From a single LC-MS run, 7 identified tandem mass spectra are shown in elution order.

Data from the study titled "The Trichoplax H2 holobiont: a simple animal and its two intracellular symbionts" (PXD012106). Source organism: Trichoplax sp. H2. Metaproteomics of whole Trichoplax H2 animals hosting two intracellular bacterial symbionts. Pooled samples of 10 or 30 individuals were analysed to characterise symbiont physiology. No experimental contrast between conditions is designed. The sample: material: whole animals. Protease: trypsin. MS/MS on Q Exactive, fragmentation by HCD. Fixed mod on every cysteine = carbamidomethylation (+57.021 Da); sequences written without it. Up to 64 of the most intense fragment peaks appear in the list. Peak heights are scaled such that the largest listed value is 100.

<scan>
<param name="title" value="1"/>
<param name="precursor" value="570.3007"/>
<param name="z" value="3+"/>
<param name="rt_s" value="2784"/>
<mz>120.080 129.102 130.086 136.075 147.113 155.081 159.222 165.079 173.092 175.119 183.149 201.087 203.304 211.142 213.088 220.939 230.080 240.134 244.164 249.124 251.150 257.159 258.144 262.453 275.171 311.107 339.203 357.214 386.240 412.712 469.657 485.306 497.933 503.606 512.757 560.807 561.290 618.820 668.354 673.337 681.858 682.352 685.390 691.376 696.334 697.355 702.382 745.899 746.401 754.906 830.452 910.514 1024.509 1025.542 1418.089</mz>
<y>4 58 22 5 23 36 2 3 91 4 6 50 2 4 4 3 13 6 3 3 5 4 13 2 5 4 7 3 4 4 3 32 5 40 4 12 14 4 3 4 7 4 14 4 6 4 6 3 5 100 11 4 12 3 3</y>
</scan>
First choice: AEPTREPDKAEPLQK
Confidence in the match: 0.90
Next best: none
Labelled peaks:
m/z 754.906: y13²⁺
m/z 173.092: a2
m/z 129.102: y1-H2O
m/z 201.087: b2
m/z 503.606: y13³⁺
m/z 485.306: y4
m/z 147.113: y1
m/z 130.086: y1-NH3
m/z 685.390: y6
m/z 258.144: y2-NH3
m/z 1024.509: b9
m/z 339.203: internal PLQ
m/z 696.334: internal PTREPD
m/z 183.149: internal PL-CO
m/z 746.401: y13-NH3²⁺
m/z 275.171: y2
m/z 213.088: internal PD
m/z 257.159: y2-H2O
m/z 512.757: b9²⁺
m/z 211.142: internal PL
m/z 668.354: y6-NH3
m/z 745.899: y13-H2O²⁺

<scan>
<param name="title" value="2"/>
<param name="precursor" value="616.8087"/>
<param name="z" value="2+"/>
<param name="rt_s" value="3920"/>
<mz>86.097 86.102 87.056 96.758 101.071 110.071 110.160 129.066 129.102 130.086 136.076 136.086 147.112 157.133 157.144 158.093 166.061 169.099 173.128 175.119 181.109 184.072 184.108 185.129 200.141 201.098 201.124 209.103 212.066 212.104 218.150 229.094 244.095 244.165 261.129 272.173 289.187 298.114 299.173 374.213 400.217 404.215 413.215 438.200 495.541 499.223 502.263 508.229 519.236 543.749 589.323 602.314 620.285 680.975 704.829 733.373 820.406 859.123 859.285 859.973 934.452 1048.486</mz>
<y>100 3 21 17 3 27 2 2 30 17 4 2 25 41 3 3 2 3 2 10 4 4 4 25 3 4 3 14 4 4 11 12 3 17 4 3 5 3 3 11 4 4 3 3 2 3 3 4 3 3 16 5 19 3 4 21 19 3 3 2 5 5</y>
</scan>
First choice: LANNSLTDDAAK
Confidence in the match: 0.99
Next best: none
Labelled peaks:
m/z 86.097: imm(L/I)
m/z 157.133: a2
m/z 129.102: y1-H2O
m/z 147.112: y1
m/z 185.129: b2
m/z 87.056: imm(N)
m/z 733.373: y7
m/z 620.285: y6
m/z 820.406: y8
m/z 130.086: y1-NH3
m/z 229.094: internal NN
m/z 218.150: y2
m/z 1048.486: y10
m/z 934.452: y9
m/z 289.187: y3
m/z 201.098: internal NN-CO
m/z 404.215: y4
m/z 299.173: b3
m/z 413.215: b4
m/z 519.236: y5
m/z 200.141: y2-H2O
m/z 201.124: y2-NH3

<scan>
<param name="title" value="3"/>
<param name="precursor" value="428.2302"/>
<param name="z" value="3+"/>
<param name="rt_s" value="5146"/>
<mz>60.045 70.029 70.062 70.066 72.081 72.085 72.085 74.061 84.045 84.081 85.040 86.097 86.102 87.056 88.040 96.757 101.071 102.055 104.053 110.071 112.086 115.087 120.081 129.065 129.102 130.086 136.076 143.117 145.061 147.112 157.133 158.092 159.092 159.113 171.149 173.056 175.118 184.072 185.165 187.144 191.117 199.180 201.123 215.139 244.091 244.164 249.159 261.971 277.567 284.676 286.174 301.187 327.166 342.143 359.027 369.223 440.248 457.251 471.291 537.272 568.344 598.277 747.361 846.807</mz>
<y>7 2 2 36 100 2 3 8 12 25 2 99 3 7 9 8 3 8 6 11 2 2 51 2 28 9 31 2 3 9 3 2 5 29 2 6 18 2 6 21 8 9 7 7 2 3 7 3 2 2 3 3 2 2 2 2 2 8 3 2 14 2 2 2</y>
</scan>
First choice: SNSAANAVPPNLK
Confidence in the match: 0.85
Next best: none
Labelled peaks:
m/z 72.081: imm(V)
m/z 86.097: imm(L/I)
m/z 70.066: imm(P)
m/z 129.102: y1-H2O
m/z 84.081: imm(K-NH3)
m/z 568.344: y5
m/z 130.086: y1-NH3
m/z 147.112: y1
m/z 74.061: y1²⁺
m/z 60.045: a1
m/z 87.056: imm(N)
m/z 471.291: y4
m/z 284.676: y5²⁺
m/z 342.143: b4-H2O
m/z 184.072: b2-H2O

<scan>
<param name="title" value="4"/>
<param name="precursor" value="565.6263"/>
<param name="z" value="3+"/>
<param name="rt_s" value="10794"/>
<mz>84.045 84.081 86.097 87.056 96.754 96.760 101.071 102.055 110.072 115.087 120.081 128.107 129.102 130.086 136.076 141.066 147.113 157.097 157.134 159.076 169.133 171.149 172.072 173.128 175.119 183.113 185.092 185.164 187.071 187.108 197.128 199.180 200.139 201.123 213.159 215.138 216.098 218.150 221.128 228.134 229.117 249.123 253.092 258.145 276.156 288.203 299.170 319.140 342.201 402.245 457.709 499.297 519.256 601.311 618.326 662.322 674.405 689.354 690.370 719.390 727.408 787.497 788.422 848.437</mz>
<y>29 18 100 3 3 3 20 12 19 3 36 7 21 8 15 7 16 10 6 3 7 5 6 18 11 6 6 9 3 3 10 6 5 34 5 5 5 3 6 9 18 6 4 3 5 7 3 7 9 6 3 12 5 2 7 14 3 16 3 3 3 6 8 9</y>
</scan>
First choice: VTFGNLSQETQTIEK
Confidence in the match: 0.90
Next best: none
Labelled peaks:
m/z 86.097: imm(L/I)
m/z 120.081: imm(F)
m/z 201.123: b2
m/z 84.045: imm(E-H2O)
m/z 129.102: y1-H2O
m/z 101.071: imm(Q)
m/z 173.128: a2
m/z 84.081: imm(K-NH3)
m/z 147.113: y1
m/z 102.055: imm(E)
m/z 848.437: y7
m/z 130.086: y1-NH3
m/z 319.140: internal FGN
m/z 183.113: b2-H2O
m/z 519.256: b5
m/z 276.156: y2
m/z 258.145: y2-H2O
m/z 87.056: imm(N)
m/z 719.390: y6

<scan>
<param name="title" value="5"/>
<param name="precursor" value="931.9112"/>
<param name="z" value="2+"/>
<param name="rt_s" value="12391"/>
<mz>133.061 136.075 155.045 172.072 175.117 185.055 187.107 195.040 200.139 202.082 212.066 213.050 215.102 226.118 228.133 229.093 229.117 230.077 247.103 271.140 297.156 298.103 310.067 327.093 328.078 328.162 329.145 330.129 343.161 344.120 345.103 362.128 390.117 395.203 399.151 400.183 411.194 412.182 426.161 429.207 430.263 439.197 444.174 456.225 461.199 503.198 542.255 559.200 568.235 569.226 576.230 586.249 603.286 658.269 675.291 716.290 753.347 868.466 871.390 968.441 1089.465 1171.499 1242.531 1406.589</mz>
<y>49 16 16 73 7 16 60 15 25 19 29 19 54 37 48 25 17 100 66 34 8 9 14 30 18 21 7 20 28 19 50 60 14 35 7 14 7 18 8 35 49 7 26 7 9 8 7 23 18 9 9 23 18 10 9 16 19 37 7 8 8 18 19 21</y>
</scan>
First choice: GNVEGEFQNNVVDVDNN
Confidence in the match: 0.99
Next best: none
Labelled peaks:
m/z 230.077: y2-NH3
m/z 172.072: b2
m/z 247.103: y2
m/z 362.128: y3
m/z 187.107: internal VD-CO
m/z 215.102: internal VD
m/z 345.103: y3-NH3
m/z 133.061: y1
m/z 271.140: b3
m/z 343.161: internal NVE
m/z 444.174: y4-NH3
m/z 229.093: y2-H2O
m/z 559.200: y5-NH3
m/z 586.249: b6
m/z 328.162: internal NNV
m/z 330.129: internal DVD
m/z 344.120: y3-H2O
m/z 1171.499: b11-NH3
m/z 568.235: b6-H2O
m/z 229.117: internal VE
m/z 155.045: b2-NH3
m/z 716.290: b7-NH3
m/z 400.183: b4
m/z 658.269: y6-NH3
m/z 675.291: y6
m/z 569.226: b6-NH3
m/z 576.230: y5
m/z 461.199: y4
m/z 1089.465: b10
m/z 329.145: internal VDN
m/z 439.197: b5-H2O
m/z 871.390: y8-NH3

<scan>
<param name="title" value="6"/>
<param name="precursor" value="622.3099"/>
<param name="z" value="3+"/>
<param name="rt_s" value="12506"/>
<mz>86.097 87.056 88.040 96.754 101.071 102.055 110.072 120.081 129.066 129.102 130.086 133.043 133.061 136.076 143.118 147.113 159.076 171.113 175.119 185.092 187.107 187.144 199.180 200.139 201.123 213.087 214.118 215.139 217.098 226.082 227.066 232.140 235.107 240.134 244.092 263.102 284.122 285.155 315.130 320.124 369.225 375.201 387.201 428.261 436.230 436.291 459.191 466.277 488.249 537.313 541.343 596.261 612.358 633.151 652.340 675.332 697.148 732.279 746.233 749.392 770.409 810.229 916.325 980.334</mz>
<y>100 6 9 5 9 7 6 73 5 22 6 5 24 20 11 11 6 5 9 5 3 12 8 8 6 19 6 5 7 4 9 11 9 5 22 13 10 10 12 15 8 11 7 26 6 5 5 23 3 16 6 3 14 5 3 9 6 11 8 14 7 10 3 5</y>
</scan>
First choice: ASIPM(ox)VDTGDIPDAPPPR
Confidence in the match: 0.90
Next best: none
Labelled peaks:
m/z 86.097: imm(L/I)
m/z 466.277: y4
m/z 537.313: y5
m/z 749.392: y7
m/z 375.201: y7²⁺
m/z 284.122: internal PDA
m/z 88.040: imm(D)
m/z 175.119: y1
m/z 675.332: y13²⁺
m/z 369.225: y3
m/z 159.076: b2
m/z 459.191: internal PM(ox)VD
m/z 652.340: y6

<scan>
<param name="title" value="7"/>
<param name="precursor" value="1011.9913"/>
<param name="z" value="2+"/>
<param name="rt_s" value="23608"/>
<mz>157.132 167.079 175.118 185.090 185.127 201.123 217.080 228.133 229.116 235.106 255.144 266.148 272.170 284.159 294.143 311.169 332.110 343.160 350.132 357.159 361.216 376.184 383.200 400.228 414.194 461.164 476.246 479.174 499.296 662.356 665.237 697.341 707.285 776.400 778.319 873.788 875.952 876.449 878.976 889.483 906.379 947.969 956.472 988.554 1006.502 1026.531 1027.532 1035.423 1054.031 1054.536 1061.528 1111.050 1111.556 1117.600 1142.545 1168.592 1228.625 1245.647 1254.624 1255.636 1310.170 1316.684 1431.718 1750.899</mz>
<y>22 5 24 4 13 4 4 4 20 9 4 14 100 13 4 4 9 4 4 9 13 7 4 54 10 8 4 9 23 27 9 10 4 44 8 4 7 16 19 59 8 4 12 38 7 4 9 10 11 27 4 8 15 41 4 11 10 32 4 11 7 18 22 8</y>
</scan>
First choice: IDFSEDAQEVLNYVQPR
Confidence in the match: 0.99
Next best: none
Labelled peaks:
m/z 272.170: y2
m/z 889.483: y7
m/z 400.228: y3
m/z 776.400: y6
m/z 1117.600: y9
m/z 988.554: y8
m/z 1245.647: y10
m/z 662.356: y5
m/z 175.118: y1
m/z 499.296: y4
m/z 1431.718: y12
m/z 229.116: b2
m/z 1316.684: y11
m/z 1035.423: b9
m/z 1228.625: y10-NH3
m/z 235.106: internal FS
m/z 479.174: internal DFSE
m/z 778.319: b7
m/z 906.379: b8
m/z 376.184: b3
m/z 228.133: internal LN
m/z 201.123: a2
m/z 383.200: y3-NH3
m/z 350.132: internal DFS
m/z 707.285: b6
m/z 217.080: internal SE
m/z 255.144: y2-NH3
Probable co-eluting peptide: ALGGDPSVINPVCPADLVIDHSVQVDVSR (3+), giving b2 185.127, y3 361.216, b5 414.194, y4 476.246, y9 1026.531